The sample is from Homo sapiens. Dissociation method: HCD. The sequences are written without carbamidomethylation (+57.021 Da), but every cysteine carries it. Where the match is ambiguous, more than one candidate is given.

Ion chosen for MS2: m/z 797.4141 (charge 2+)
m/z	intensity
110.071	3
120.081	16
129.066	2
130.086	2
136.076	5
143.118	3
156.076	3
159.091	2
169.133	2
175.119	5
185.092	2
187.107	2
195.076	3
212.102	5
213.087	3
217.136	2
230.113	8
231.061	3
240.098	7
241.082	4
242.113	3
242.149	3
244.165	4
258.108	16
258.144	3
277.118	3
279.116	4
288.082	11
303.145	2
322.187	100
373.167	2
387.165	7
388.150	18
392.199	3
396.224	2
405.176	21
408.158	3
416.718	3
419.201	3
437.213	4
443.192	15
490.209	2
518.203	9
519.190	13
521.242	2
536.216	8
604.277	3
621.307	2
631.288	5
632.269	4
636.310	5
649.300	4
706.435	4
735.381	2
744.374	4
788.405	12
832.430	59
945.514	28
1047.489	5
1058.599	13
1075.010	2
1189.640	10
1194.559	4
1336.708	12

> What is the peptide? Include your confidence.
QEFMILPVGAAN[Deamidated]FR
Posterior probability: 99%

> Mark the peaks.
175.119 → y1
322.187 → y2
437.213 → y3
636.310 → y6
735.381 → y7
832.430 → y8
416.718 → y8^2+
945.514 → y9
1058.599 → y10
1189.640 → y11
1336.708 → y12
258.108 → b2
405.176 → b3
536.216 → b4
649.300 → b5
419.201 → y3-18
240.098 → b2-18
241.082 → b2-17
387.165 → b3-18
388.150 → b3-17
518.203 → b4-18
519.190 → b4-17
631.288 → b5-18
632.269 → b5-17
744.374 → b6-18
230.113 → a2
621.307 → a5
788.405 → prec-18^2+
129.066 → internal-GA
277.118 → internal-EF
279.116 → internal-FM
392.199 → internal-FMI
396.224 → internal-PVGAA
408.158 → internal-EFM
521.242 → internal-EFMI
120.081 → imm. F